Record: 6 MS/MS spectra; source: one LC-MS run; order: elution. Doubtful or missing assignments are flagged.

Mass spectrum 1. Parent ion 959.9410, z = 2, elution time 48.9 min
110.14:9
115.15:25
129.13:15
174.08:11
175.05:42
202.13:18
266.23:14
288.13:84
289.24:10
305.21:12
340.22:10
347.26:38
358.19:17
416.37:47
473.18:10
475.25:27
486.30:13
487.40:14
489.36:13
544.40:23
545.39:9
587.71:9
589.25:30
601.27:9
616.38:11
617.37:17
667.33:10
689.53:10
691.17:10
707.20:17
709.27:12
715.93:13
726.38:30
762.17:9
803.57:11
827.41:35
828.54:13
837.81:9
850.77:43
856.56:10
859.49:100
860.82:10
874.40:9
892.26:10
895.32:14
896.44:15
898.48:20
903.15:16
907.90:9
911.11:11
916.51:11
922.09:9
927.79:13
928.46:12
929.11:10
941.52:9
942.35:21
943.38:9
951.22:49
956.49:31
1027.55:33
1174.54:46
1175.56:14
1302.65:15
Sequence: SNPW[Trp->Kynurenin]QQFAETHNKGDR - highly likely, 85%
Theoretical neutral mass: 1917.8718 Da
Measured neutral mass: 1917.867 Da
Fragment assignments:
  110.14 imm(H)
  174.08 a2
  175.05 y1
  202.13 b2
  347.26 y3
  475.25 y4
  489.36 b4
  587.71 y10^2+
  589.25 y5
  617.37 b5
  715.93 y12^2+
  726.38 y6
  827.41 y7
  828.54 y7 M+1
  859.49 y14^2+
  874.40 b7-H2O
  892.26 b7
  916.51 y15^2+
  951.22 p-H2O^2+
  956.49 y8
  1027.55 y9
  1174.54 y10
  1302.65 y11

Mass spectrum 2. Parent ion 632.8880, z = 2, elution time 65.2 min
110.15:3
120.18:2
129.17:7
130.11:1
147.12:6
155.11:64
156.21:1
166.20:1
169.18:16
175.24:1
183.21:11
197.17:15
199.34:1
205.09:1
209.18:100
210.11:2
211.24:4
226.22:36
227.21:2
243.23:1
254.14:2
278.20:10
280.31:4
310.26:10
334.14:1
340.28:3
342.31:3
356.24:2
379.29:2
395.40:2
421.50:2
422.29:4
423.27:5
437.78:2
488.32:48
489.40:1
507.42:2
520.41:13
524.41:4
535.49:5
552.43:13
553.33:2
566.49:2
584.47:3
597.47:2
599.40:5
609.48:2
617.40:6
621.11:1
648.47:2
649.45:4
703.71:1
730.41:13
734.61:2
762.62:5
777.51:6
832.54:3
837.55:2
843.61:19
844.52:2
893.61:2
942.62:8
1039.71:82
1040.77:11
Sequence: [Delta:H(2)C(2)]-AKPVLLEPIMK - about even, 50%
Measured neutral mass: 1263.761 Da
Fragment assignments:
  129.17 y1-H2O
  147.12 y1
  209.18 b2-NH3
  226.22 b2
  278.20 y2
  422.29 b4
  488.32 y4
  489.40 y4 M+1
  520.41 y9^2+
  535.49 b5
  584.47 y10^2+
  599.40 y5-H2O
  617.40 y5
  648.47 b6
  730.41 y6
  777.51 b7
  843.61 y7
  844.52 y7 M+1
  942.62 y8
  1039.71 y9
  1040.77 y9 M+1

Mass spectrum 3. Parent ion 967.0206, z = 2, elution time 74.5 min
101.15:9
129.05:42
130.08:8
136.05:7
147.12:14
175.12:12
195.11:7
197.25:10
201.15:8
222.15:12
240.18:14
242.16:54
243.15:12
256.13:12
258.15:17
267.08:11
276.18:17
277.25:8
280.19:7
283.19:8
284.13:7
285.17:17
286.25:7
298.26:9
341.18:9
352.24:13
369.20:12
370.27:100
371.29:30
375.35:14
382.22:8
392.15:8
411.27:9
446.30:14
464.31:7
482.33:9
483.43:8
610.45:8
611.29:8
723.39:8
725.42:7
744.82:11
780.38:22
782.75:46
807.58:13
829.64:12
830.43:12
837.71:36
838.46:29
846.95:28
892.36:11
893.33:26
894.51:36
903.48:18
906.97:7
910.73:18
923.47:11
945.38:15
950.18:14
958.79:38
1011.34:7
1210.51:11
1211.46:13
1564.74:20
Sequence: LKQPANATVTAIEQAVEK + a sodium ion in place of a proton (+21.982 Da) (site open) - highly likely, 90%
Measured neutral mass: 1932.027 Da
Fragment assignments:
  129.05 y1-H2O
  147.12 y1
  242.16 b2
  258.15 y2-H2O
  276.18 y2
  352.24 b3-H2O
  370.27 b3
  371.29 b3 M+1
  375.35 y3
  446.30 y4
  723.39 b7
  725.42 y6
  782.75 y15^2+
  807.58 b8-NH3
  829.64 b16^2+
  837.71 y16-H2O^2+
  838.46 y7
  910.73 y17^2+
  923.47 b9
  1210.51 y11

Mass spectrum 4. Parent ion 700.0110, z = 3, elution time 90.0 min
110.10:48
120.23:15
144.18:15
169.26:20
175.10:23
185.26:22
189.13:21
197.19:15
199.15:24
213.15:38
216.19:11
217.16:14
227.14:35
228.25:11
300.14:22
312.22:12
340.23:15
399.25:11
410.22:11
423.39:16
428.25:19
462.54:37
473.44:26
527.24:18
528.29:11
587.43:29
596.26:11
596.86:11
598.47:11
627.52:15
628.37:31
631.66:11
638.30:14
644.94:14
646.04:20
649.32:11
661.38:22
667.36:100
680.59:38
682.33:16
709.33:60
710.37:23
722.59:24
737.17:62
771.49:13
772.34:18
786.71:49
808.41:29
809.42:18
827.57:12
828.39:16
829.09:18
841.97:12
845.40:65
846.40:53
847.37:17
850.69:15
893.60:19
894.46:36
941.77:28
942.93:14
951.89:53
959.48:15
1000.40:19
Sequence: VPDSQVLADLDHVASW[Dioxidation]ASR - highly likely, 85%
Theoretical neutral mass: 2097.0127 Da
Measured neutral mass: 2097.011 Da
Fragment assignments:
  110.10 imm(H)
  175.10 y1
  197.19 b2
  312.22 b3
  399.25 b4
  473.44 y8^2+
  527.24 b5
  587.43 y10^2+
  638.30 y5
  644.94 y11^2+
  646.04 b12^2+
  667.36 y18^3+
  680.59 y12^2+
  709.33 y6
  710.37 y6 M+1
  737.17 y13^2+
  786.71 y14^2+
  808.41 y7
  809.42 y7 M+1
  850.69 y15^2+
  951.89 y17^2+
  1000.40 y18^2+

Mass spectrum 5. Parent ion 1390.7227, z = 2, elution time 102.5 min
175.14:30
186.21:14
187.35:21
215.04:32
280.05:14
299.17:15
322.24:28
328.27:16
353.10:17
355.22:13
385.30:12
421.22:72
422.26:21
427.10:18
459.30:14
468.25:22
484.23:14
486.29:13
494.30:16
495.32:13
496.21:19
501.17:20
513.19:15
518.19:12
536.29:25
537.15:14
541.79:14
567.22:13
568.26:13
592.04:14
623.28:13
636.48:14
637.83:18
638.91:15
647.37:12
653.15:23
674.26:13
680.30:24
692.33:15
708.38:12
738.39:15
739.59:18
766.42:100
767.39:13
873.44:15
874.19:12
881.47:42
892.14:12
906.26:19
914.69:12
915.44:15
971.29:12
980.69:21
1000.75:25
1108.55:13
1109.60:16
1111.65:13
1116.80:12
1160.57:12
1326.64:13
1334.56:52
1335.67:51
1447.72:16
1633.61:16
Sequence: TLLGQQGYATLADIPEKVDMVDVFR with an M+1 precursor - almost certain, 99%
Theoretical neutral mass: 2778.4262 Da
Measured neutral mass: 2779.431 Da (M+1 peak)
Fragment assignments:
  175.14 y1
  215.04 b2
  322.24 y2
  328.27 b3
  385.30 b4
  421.22 y3
  422.26 y3 M+1
  496.21 b5-NH3
  513.19 b5
  518.19 y4-H2O
  536.29 y4
  623.28 b6-H2O
  680.30 b7-H2O
  766.42 y6
  767.39 y6 M+1
  881.47 y7
  915.44 b9-NH3
  1108.55 y9
  1334.56 y11
  1335.67 y11 M+1
  1447.72 y12

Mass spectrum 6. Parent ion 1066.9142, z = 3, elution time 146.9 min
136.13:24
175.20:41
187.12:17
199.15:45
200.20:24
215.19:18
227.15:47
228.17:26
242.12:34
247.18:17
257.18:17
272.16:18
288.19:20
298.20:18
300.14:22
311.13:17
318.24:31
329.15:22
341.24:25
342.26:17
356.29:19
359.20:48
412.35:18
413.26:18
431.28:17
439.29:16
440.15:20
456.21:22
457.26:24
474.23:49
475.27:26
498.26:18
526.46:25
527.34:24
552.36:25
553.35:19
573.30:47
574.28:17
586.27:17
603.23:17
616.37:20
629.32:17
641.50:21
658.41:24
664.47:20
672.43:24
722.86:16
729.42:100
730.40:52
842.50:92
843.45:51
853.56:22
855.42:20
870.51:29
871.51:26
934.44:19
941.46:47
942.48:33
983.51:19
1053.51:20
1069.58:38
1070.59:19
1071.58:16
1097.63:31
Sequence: LQNTISNVLSETLNLLDMQQVLGVVDALR with an M+2 precursor - less likely, 30%; LQNTISNVLSETLNLLDMQQVIGVVDALR with an M+2 precursor - less likely, 30%; LQNTISNVLSETLNLLDMQQVLGVVDAIR with an M+2 precursor - less likely, 30%
The I/L forms fit the peaks equally well.
Measured neutral mass: 3197.721 Da (M+2 peak)
Fragment assignments (best match):
  175.20 y1
  242.12 b2
  288.19 y2
  341.24 y3-H2O
  359.20 y3
  439.29 b4-H2O
  440.15 b4-NH3
  456.21 y4-H2O
  457.26 b4
  474.23 y4
  552.36 b5-H2O
  573.30 y5
  574.28 y5 M+1
  629.32 a6
  672.43 y6
  729.42 y7
  730.40 y7 M+1
  842.50 y8
  843.45 y8 M+1
  870.51 b8
  941.46 y9
  942.48 y9 M+1
  983.51 b9
  1053.51 b10-NH3
  1069.58 y10

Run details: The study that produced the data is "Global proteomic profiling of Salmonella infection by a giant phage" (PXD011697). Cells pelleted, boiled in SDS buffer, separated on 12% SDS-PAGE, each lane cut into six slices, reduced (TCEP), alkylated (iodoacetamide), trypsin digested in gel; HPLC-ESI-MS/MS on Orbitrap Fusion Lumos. Conditions of this sample: organism: Salmonella enterica serovar Typhimurium; material: cells; medium: M9CA medium with glucose. Protease used: trypsin. MS instrument: Orbitrap Fusion Lumos. The fragment scans are low resolution (about ±0.5 m/z).